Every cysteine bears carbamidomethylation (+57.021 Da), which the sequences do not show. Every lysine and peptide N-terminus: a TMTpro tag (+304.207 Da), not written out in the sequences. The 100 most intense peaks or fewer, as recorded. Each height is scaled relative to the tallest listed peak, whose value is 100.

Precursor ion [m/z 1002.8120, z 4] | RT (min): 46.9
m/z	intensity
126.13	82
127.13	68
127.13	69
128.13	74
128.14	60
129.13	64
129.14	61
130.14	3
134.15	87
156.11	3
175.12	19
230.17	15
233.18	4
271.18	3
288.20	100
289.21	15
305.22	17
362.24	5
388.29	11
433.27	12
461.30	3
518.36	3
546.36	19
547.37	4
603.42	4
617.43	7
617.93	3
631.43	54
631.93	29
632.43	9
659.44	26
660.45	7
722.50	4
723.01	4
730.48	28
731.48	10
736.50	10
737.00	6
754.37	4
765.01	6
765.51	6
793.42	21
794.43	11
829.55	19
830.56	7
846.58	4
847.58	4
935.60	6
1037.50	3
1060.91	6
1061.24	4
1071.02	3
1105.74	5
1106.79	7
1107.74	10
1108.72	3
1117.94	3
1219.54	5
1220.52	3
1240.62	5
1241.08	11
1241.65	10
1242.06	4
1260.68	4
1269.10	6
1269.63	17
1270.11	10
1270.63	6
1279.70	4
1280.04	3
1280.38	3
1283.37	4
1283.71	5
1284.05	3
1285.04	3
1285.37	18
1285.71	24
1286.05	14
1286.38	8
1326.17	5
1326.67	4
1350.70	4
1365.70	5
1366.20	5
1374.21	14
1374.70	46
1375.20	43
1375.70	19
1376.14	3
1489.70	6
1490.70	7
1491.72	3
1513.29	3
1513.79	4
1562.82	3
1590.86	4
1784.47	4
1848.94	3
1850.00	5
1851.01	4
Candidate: GALLAVKPLGPTAAFSASQIPSEREDVQYDLR, secure, 99%
PTMs: only the fixed ones
Theoretical neutral mass: 4007.1977 Da
Protein match: Phosphatidylinositol 4-phosphate 5-kinase type-1 gamma (Pip5k1c, O70161)
Species: Mus musculus
Observed mass: 4007.219 Da
Marked peaks: y2 (288.20); tag reporter (134.15); tag reporter (126.13); tag reporter (128.13); tag reporter (127.13); tag reporter (127.13); tag reporter (129.13); tag reporter (129.14); tag reporter (128.14); b7(2+) (631.43); b7(2+)+i (631.93); b5 (730.48); b4 (659.44); y6 (793.42); y1 (175.12); b3 (546.36); b6 (829.55); cleaved tag (305.22); y2+i (289.21); b2 (433.27); y6+i (794.43); b9(2+) (736.50); b5+i (731.48); b7(2+)+2i (632.43); b6+i (830.56); y12-NH3+i (1490.70); b4+i (660.45); y12-NH3 (1489.70); b9(2+)+i (737.00); b10(2+) (765.01); b10(2+)+i (765.51); y22(2+) (1240.62); b1 (362.24); b3+i (547.37); internal AVK (603.42); a3 (518.36); tag reporter (130.14); y2-NH3 (271.18); y8 (1037.50)

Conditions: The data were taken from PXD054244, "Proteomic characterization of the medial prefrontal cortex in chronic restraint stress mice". The sample is from Mus musculus. The sample: material: medial prefrontal cortex. Enzymatic digestion was performed using trypsin. The experiment used Orbitrap Fusion Lumos as its mass spectrometer.